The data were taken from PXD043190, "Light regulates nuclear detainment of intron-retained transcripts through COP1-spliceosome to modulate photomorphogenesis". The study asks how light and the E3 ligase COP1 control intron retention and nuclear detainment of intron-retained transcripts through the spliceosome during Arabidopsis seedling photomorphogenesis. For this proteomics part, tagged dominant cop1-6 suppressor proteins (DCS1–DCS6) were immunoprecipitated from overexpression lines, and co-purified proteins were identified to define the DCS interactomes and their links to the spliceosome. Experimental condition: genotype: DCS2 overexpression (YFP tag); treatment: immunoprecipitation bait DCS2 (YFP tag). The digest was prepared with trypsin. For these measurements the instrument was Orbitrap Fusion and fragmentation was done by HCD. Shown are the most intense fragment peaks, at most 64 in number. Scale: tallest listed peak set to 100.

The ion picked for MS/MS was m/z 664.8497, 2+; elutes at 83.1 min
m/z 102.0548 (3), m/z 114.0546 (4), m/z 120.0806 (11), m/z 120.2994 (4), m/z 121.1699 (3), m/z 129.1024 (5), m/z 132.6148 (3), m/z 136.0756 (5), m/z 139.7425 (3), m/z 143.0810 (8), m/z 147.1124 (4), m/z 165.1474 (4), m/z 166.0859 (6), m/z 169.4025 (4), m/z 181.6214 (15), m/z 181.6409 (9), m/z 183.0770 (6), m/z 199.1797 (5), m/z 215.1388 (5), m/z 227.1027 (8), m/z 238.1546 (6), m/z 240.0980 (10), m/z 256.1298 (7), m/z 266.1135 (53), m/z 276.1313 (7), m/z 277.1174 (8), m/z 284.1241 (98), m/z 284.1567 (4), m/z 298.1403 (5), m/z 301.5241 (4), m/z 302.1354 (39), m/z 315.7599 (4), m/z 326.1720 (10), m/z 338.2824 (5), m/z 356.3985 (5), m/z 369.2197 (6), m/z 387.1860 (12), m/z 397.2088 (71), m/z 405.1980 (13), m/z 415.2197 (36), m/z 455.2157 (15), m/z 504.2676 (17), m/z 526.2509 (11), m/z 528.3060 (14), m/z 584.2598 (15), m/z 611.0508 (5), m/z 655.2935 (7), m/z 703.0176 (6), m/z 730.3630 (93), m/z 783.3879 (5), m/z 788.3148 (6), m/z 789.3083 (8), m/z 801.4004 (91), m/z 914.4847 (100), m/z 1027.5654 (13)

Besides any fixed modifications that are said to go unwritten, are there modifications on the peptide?
Yes, the peptide bears acetylation on the N-terminus.

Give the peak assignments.
* 914.48 = y8
* 284.12 = b3-H2O
* 730.36 = y6
* 801.40 = y7
* 397.21 = b4-H2O
* 302.14 = b3
* 415.22 = b4
* 504.27 = y4
* 455.22 = internal PEVE
* 584.26 = internal PEVEE
* 528.31 = b5
* 1027.57 = y9
* 405.20 = y3
* 387.19 = y3-H2O
* 326.17 = internal PEV
* 227.10 = internal PE
* 183.08 = b2-H2O
* 783.39 = y7-H2O
* 129.10 = y1-H2O
* 298.14 = internal APE
* 215.14 = internal TL
* 147.11 = y1
* 114.05 = b1
* 102.05 = Imm-E

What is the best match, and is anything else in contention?
[+42.0106]-ASTLIAPEVEEK
Confidence: 90%

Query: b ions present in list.
b1, b3, b4 and b5.

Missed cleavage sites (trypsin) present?
No missed sites.

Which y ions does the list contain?
y1, y3, y4, y6, y7, y8 and y9.

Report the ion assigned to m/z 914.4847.
Peak m/z 914.4847 -> y8: the last 8 residues (IAPEVEEK), charge 1+.